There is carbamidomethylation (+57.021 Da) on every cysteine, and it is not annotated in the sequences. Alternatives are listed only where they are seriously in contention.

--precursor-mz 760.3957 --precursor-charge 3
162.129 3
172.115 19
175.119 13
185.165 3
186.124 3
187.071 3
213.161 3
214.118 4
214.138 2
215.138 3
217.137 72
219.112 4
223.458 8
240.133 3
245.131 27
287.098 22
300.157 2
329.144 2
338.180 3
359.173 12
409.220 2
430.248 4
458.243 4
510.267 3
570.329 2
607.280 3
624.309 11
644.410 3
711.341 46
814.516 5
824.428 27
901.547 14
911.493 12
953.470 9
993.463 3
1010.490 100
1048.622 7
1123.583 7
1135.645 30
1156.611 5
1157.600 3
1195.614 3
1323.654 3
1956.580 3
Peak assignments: 175.119 y1 | 186.124 NV-CO internal | 187.071 GE internal | 214.118 NV internal | 217.137 a2 | 245.131 b2 | 300.157 IGE internal | 329.144 QEA internal | 338.180 y2 | 359.173 b3 | 409.220 y3 | 430.248 a4 | 458.243 b4 | 510.267 y4 | 607.280 y5-NH3 | 624.309 y5 | 711.341 y6 | 824.428 y7 | 953.470 y8 | 993.463 y9-NH3 | 1010.490 y9 | 1123.583 y10 | 1156.611 b10 | 1323.654 y12
Candidates: {"MINVEKIQEAIGELSNTAYR": "almost certain"}
Elemental formula: C98H163N27O33S | Theoretical neutral mass: 2278.1627 Da | Precursor error: +1.1 ppm | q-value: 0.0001 | Protein: Archaeal A1A0-type ATP synthase, subunit C (atpC, A0A060HTY0) | Taxon: Nitrososphaera viennensis | Measured neutral mass: 2278.165 Da | Residues whose order the peaks leave open: M1-I2, E5-Q8, E9-A10

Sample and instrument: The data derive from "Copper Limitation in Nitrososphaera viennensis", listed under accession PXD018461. Source species: Nitrososphaera viennensis EN76. Proteins were proteolysed with trypsin. Mass spectrometer: Q Exactive Plus. Charge deconvolution was applied to those fragments whose charge was readable.